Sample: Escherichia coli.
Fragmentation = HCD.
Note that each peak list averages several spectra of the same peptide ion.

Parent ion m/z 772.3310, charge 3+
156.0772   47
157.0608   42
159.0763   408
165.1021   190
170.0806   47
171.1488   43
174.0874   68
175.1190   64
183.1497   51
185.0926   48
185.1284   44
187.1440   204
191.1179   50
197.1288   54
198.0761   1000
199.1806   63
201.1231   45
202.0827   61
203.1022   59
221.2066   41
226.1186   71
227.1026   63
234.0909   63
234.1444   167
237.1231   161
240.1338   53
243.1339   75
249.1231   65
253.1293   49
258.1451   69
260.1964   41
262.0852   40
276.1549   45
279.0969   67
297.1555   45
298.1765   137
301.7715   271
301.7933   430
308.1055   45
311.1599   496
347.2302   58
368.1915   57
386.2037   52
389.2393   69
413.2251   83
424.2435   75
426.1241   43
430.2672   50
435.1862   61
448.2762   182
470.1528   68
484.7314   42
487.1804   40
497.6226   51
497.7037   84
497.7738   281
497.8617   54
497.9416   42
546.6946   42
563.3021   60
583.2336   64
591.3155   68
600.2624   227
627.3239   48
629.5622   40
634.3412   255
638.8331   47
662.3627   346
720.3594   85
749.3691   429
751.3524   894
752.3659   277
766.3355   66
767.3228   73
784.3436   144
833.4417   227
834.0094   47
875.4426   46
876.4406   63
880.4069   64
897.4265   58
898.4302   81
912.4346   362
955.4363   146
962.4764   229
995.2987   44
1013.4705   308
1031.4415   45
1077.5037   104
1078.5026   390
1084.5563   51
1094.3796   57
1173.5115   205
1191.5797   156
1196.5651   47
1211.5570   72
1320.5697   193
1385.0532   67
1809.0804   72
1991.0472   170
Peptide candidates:
1) DAEGNITT(+79.97)IFC(+57.02)TYDADTLSK | 50%
2) DAEGNIT(+79.97)TIFC(+57.02)TYDADTLSK | 50%
These differ only in where the modification sits.
Protein's organism: Escherichia coli
Fragment matches (best match):
* 749.3691 = y7+
* 159.0763 = a2+
* 912.4346 = y8+
* 1013.4705 = y9+
* 634.3412 = y6+
* 600.2624 = b6+
* 1173.5115 = y10+
* 1320.5697 = y11+
* 448.2762 = y4+
* 234.1444 = y2+
* 784.3436 = b8-H3PO4+
* 470.1528 = b5-NH3+
* 766.3355 = prec-H2O+++
* 583.2336 = b6-NH3+
* 563.3021 = y5+
* 897.4265 = b9-H3PO4+
* 347.2302 = y3+
* 386.2037 = GNIT internal
* 430.2672 = y4-H2O+
* 487.1804 = b5+